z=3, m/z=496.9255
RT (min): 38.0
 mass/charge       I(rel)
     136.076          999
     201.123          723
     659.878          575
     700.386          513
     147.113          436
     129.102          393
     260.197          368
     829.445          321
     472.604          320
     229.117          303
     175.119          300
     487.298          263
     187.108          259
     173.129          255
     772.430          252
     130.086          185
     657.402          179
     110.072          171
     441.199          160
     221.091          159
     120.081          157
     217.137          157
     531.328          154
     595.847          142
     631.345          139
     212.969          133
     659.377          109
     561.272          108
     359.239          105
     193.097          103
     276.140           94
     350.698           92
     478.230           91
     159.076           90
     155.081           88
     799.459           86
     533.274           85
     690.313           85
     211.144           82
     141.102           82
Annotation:
| m/z | ion |
|---|---|
| 147.113 | y(1) +K |
| 260.197 | y(2) +I |
| 700.386 | y(6) |
| 350.698 | y(6)(2+) |
| 799.459 | y(7) +V |
| 229.117 | b(2) +VE |
| 690.313 | b(6) |
| 129.102 | y(1)-18 |
| 130.086 | y(1)-17 |
| 201.123 | a(2) |
| 441.199 | PEVD internal |
Matches:
- VEGEM(ox)KVPEVDIK	90%
Mods: oxidation on M5 | Elemental formula: C64H109N15O23S | Monoisotopic mass: 1487.7541 Da | Precursor error: +0.4 ppm | Explained intensity: 36% | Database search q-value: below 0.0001 | Protein match: AHNAK nucleoprotein (AHNAK, A0A3Q1NE82) | Organism: Bos taurus

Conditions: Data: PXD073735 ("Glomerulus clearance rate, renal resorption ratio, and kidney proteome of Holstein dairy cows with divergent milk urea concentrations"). Organism of origin: Bos taurus. Sample details: strain: German Holstein; material: kidney cortex and medulla; medium: total mixed ration, 15% crude protein. Cleaved with trypsin. The measurements were made on Q Exactive HF.